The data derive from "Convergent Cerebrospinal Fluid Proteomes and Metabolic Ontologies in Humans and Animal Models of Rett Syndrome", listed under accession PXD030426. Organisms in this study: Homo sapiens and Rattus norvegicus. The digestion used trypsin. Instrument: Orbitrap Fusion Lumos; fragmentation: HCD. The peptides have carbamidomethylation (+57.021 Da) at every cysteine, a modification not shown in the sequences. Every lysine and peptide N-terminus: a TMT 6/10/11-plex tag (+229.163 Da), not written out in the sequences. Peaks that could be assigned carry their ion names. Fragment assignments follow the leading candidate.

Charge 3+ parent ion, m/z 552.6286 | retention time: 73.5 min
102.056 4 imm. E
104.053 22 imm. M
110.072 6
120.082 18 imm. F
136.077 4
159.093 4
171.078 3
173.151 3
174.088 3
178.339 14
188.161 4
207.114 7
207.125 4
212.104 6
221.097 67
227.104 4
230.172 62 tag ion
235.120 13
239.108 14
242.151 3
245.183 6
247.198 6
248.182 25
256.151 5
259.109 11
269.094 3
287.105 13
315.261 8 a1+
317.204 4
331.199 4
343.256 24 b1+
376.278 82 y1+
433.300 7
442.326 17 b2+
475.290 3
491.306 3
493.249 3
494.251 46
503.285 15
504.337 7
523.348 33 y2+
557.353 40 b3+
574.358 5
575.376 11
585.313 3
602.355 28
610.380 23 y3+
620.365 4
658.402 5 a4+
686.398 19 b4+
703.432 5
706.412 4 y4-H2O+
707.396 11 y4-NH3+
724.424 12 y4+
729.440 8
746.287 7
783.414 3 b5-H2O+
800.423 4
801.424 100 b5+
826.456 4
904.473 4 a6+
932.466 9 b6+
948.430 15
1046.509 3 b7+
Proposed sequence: LVDEDMNSFK
Conf.: 99%
Other possibilities: n/a
Calculated monoisotopic mass: 1654.8642 Da | Error: -0.1 ppm | Share of listed intensity explained: 55% | Organism: Homo sapiens | Observed mass: 1654.864 Da | Order not shown by the fragments: none